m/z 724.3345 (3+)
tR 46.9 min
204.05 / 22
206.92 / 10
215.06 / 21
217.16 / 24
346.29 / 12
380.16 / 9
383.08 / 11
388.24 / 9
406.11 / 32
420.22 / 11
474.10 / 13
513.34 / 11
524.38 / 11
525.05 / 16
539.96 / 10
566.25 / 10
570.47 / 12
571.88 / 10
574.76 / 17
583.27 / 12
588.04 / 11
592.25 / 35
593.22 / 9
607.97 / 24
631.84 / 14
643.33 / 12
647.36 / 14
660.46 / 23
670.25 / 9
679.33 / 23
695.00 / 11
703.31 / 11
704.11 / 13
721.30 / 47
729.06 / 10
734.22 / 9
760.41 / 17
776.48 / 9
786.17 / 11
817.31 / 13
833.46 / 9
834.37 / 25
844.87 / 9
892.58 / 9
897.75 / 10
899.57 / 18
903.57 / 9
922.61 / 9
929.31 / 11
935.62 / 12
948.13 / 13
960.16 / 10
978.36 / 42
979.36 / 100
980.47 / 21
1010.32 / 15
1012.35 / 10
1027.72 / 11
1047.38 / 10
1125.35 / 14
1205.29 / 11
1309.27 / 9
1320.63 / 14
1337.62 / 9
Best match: VDSSKPSGSNSFGSIEWSDGK (0.99)
PTMs: none; Elemental formula: C92H139N25O36; Monoisotopic mass: 2169.9815 Da; Precursor error: +0.1 ppm; Intensity explained: 40%; Precursor neutral mass: 2169.982 Da; Peptide ends: one end was not made by the enzyme
Identified fragments:
mz,ion
204.05,y2
215.06,b2
406.11,y4
592.25,y5
593.22,y5 M+1
660.46,b14-H2O++
721.30,y6
817.31,y7-NH3 or a9
834.37,y7
935.62,y18++
978.36,y9
979.36,y19++
1125.35,y10
1337.62,b14

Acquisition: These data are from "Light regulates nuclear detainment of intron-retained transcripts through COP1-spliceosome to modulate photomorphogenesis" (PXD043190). This one is from Arabidopsis thaliana. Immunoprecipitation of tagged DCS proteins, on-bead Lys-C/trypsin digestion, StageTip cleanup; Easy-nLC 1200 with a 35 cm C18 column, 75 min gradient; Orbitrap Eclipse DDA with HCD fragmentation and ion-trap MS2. Recorded for this sample: genotype: DCS5 overexpression (YFP tag); treatment: immunoprecipitation bait DCS5 (YFP tag). Digestion of the proteins employed trypsin. The peptide ions were fragmented by HCD. Fragments were measured at unit resolution, so match them within 0.5 m/z.